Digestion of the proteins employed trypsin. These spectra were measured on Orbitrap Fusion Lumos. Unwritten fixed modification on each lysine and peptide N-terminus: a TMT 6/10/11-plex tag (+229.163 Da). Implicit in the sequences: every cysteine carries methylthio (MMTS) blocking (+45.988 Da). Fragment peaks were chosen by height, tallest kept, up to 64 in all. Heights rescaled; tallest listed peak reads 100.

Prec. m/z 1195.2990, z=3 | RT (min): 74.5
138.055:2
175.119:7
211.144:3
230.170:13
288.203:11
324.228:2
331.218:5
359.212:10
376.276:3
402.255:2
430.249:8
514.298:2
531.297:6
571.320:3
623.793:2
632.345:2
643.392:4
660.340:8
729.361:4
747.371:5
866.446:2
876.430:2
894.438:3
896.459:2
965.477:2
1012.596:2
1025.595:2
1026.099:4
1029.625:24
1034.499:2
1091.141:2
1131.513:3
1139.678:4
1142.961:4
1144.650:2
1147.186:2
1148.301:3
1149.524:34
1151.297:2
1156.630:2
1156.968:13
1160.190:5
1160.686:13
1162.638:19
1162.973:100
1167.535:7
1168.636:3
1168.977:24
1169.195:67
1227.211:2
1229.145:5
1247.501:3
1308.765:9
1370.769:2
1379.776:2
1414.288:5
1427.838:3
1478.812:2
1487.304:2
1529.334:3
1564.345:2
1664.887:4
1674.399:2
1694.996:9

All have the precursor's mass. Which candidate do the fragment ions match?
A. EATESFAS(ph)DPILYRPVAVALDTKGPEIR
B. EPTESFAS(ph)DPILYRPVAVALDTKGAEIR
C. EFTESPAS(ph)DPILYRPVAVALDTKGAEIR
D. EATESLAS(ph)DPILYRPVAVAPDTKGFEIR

EATESFAS(ph)DPILYRPVAVALDTKGPEIR, candidate A. b and y ions matched: 17 for A, 3 for B, 3 for C and 7 for D.

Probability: 0.99
Fragment annotation:
175.119 y1
211.144 int PI
230.170 tag ion
288.203 y2
324.228 int PIL
331.218 a1
359.212 b1
402.255 a2
430.249 b2
514.298 y4
531.297 b3
571.320 y5
632.345 a4
643.392 int PILYR
660.340 b4
729.361 b5-H2O
747.371 b5
866.446 a6
876.430 b6-H2O
894.438 b6
896.459 b14-H3PO4++
965.477 b7
1012.596 y7-NH3
1029.625 y7
1034.499 b8-H3PO4
1144.650 y8
1149.524 b9-H3PO4
1160.190 y19-H2O++
1160.686 y19-NH3++
1162.638 parent-H3PO4+++
1169.195 y19++
1229.145 b21-H3PO4++
1247.501 b9
1427.838 y11
1564.345 y27-H3PO4++
1694.996 y14